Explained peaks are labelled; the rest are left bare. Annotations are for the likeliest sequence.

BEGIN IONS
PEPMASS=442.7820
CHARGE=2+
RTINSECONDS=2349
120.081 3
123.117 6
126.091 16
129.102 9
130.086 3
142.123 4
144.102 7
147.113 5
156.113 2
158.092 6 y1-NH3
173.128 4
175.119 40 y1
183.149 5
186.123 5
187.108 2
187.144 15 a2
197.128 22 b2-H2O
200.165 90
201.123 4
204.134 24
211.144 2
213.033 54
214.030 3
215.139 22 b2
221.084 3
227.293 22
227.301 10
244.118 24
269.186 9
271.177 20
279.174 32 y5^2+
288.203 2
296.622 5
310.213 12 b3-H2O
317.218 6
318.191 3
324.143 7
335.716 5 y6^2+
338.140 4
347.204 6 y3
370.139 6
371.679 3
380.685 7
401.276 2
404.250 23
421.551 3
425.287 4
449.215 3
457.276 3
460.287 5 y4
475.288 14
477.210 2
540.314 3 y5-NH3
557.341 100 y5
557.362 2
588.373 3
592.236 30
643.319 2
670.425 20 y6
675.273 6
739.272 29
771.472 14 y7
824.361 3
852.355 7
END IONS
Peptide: ITIPIATR
Probability correct: 99%
Calculated mass: 883.5491 Da | Error: +0.4 ppm | Matched intensity: 37% | Cleavages seen: 6 of 7 | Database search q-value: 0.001 | Species: Homo sapiens | Observed mass: 883.549 Da | Residues the ladder does not order: A6-T7

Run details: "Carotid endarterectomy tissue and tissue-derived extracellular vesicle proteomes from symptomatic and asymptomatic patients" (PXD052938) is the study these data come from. Organism(s): Homo sapiens. Peptides were produced with trypsin as the protease. Mass spectrometer Orbitrap Exploris 480, fragmentation HCD.